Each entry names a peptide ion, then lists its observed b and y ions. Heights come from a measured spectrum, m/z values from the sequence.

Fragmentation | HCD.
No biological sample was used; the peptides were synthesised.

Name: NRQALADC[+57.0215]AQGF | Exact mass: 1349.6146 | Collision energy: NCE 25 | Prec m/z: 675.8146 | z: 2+
n;m/z (Th);height;label
1;166.086;60;y1
2;223.108;32;y2
3;351.166;26;y3
4;465.217;33;b8^2+
5;470.247;25;b4
6;500.735;44;b9^2+
7;564.764;28;b10^2+
8;583.331;82;b5
9;593.275;67;b11^2+
10;654.368;82;b6
11;769.395;46;b7
12;929.426;38;b8
13;1000.463;100;b9
14;1128.521;41;b10
END

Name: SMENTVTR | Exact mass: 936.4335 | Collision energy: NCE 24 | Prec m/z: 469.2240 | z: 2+
n;m/z (Th);height;label
1;175.119;4;y1
2;219.080;31;b2
3;276.167;12;y2
4;348.122;7;b3
5;360.188;3;y6^2+
6;375.235;10;y3
7;425.708;8;y7^2+
8;462.165;2;b4
9;476.283;12;y4
10;563.213;2;b5
11;590.326;34;y5
12;719.368;100;y6
13;850.409;1;y7
END

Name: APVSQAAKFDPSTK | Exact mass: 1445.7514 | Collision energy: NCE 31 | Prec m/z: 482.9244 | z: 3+
n;m/z (Th);height;label
1;147.113;8;y1
2;169.097;15;b2
3;248.160;11;y2
4;268.166;2;b3
5;335.193;4;y3
6;411.721;3;y7^2+
7;432.245;100;y4
8;447.240;2;y8^2+
9;482.759;4;y9^2+
10;483.256;9;b5
11;546.788;3;y10^2+
12;547.272;6;y5
13;554.293;7;b6
14;590.304;38;y11^2+
15;639.838;32;y12^2+
16;688.364;14;y13^2+
17;694.341;16;y6
18;822.436;9;y7
19;893.473;10;y8
20;964.510;10;y9
21;1092.568;2;y10
22;1179.600;3;y11
END

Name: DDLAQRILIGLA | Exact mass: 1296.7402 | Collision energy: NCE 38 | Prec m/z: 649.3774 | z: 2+
n;m/z (Th);height;label
1;203.139;37;y2
2;231.061;27;b2
3;260.160;12;y3
4;344.145;24;b3
5;350.175;21;b6^2+
6;373.245;6;y4
7;406.717;6;b7^2+
8;415.182;9;b4
9;442.290;1;y8^2+
10;463.259;2;b8^2+
11;486.329;3;y5
12;543.241;2;b5
13;548.311;1;b10^2+
14;599.413;2;y6
15;699.342;50;b6
16;755.514;11;y7
17;812.426;45;b7
18;883.572;21;y8
19;925.510;76;b8
20;954.609;31;y9
21;1038.594;30;b9
22;1095.616;100;b10
23;1208.700;2;b11
END

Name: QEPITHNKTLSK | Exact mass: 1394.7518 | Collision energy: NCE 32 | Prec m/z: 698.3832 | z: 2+
n;m/z (Th);height;label
1;147.113;9;y1
2;234.145;24;y2
3;258.108;22;b2
4;347.229;8;y3
5;355.161;4;b3
6;414.240;3;y7^2+
7;448.277;8;y4
8;464.764;15;y8^2+
9;521.306;3;y9^2+
10;569.833;100;y10^2+
11;576.372;5;y5
12;634.354;4;y11^2+
13;706.352;2;b6
14;820.395;2;b7
15;827.473;18;y7
16;928.521;28;y8
17;1041.605;5;y9
18;1138.658;56;y10
19;1162.621;1;b10
20;1249.654;1;b11
END

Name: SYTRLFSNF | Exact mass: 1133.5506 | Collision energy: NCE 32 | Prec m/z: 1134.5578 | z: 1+
n;m/z (Th);height;label
1;251.103;71;b2
2;280.129;17;y2
3;352.150;33;b3
4;367.161;17;y3
5;508.251;100;b4
6;621.336;25;b5
7;768.404;17;b6
8;969.479;88;b8
END

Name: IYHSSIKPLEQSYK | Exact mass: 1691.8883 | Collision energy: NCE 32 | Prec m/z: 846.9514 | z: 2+
n;m/z (Th);height;label
1;147.113;15;y1
2;277.155;3;b2
3;310.176;20;y2
4;397.208;23;y3
5;414.214;74;b3
6;501.246;18;b4
7;525.267;14;y4
8;553.316;11;y9^2+
9;588.278;17;b5
10;640.348;11;y11^2+
11;648.851;3;b11^2+
12;654.309;14;y5
13;692.367;6;b12^2+
14;701.362;17;b6
15;708.878;95;y12^2+
16;767.393;3;y6
17;773.899;2;b13^2+
18;790.409;28;y13^2+
19;829.457;18;b7
20;864.446;100;y7
21;992.541;38;y8
22;1039.594;3;b9
23;1105.625;15;y9
24;1168.636;6;b10
25;1192.657;37;y10
26;1279.689;62;y11
27;1296.695;6;b11
28;1383.727;3;b12
29;1416.748;11;y12
END

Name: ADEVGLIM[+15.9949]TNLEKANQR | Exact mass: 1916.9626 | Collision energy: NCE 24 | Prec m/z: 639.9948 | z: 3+
n;m/z (Th);height;label
1;187.071;10;b2
2;316.114;21;b3
3;415.182;7;b4
4;472.204;2;b5
5;537.289;2;y9^2+
6;585.288;3;b6
7;610.806;12;y10^2+
8;667.348;28;y11^2+
9;723.890;11;y12^2+
10;745.395;1;y6
11;752.401;100;y13^2+
12;801.935;24;y14^2+
13;866.457;10;y15^2+
14;923.970;2;y16^2+
END

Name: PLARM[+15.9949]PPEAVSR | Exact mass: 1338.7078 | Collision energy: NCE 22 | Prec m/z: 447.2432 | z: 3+
n;m/z (Th);height;label
1;175.119;2;y1
2;211.144;14;b2
3;219.645;2;b4^2+
4;262.151;3;y2
5;282.181;1;b3
6;293.163;19;b5^2+
7;329.680;2;y6^2+
8;341.689;11;b6^2+
9;361.219;7;y3
10;378.206;21;y7^2+
11;390.215;4;b7^2+
12;432.257;21;y4
13;438.282;1;b4
14;454.737;21;b8^2+
15;490.255;7;b9^2+
16;529.774;5;y9^2+
17;561.299;10;y5
18;565.293;100;y10^2+
19;585.318;11;b5
20;621.835;60;y11^2+
21;658.352;11;y6
22;755.405;8;y7
23;908.466;1;b8
END

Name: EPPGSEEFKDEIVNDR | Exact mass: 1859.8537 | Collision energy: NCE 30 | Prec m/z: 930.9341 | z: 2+
n;m/z (Th);height;label
1;175.119;22;y1
2;227.103;10;b2
3;290.146;5;y2
4;324.155;2;b3
5;404.189;13;y3
6;503.257;14;y4
7;616.341;12;y5
8;632.812;1;y10^2+
9;697.333;2;y11^2+
10;740.849;2;y12^2+
11;745.384;19;y6
12;769.360;2;y13^2+
13;817.886;63;y14^2+
14;860.411;27;y7
15;866.413;100;y15^2+
16;988.506;23;y8
17;1116.484;2;b10
18;1135.574;21;y9
19;1264.617;10;y10
20;1393.659;8;y11
21;1537.713;6;y13
22;1634.766;22;y14
END

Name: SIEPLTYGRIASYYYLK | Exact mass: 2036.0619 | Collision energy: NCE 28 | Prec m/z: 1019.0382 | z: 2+
n;m/z (Th);height;label
1;147.113;22;y1
2;201.123;19;b2
3;260.197;31;y2
4;330.166;9;b3
5;423.260;20;y3
6;586.324;14;y4
7;726.380;10;b13^2+
8;749.387;9;y5
9;807.912;11;b14^2+
10;836.419;9;y6
11;854.459;100;y14^2+
12;889.443;12;b15^2+
13;918.980;29;y15^2+
14;945.985;4;b16^2+
15;1017.536;4;b9
16;1201.658;11;b11
17;1233.663;8;y10
18;1451.753;12;b13
19;1497.774;3;y12
20;1614.816;14;b14
21;1707.911;5;y14
END

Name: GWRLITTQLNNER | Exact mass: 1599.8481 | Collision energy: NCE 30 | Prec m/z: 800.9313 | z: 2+
n;m/z (Th);height;label
1;175.119;100;y1
2;244.108;40;b2
3;304.162;8;y2
4;400.209;46;b3
5;418.204;7;y3
6;478.769;3;b8^2+
7;513.293;11;b4
8;532.247;13;y4
9;626.377;24;b5
10;645.331;14;y5
11;679.381;32;y11^2+
12;727.425;9;b6
13;772.421;7;y12^2+
14;773.390;17;y6
15;828.473;10;b7
16;874.438;23;y7
17;956.531;18;b8
18;975.485;60;y8
19;1069.615;11;b9
20;1088.569;38;y9
21;1183.658;11;b10
22;1201.654;46;y10
23;1297.701;8;b11
24;1426.744;20;b12
END

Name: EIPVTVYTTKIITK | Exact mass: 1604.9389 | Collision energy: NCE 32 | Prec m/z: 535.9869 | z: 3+
n;m/z (Th);height;label
1;147.113;19;y1
2;243.134;25;b2
3;248.160;29;y2
4;352.239;5;y6^2+
5;361.245;10;y3
6;402.763;3;y7^2+
7;474.329;14;y4
8;484.295;35;y8^2+
9;533.829;16;y9^2+
10;584.353;97;y10^2+
11;602.424;11;y5
12;633.887;37;y11^2+
13;682.413;100;y12^2+
14;703.471;17;y6
15;804.519;40;y7
16;967.582;67;y8
17;1066.651;21;y9
18;1167.698;46;y10
19;1266.767;3;y11
END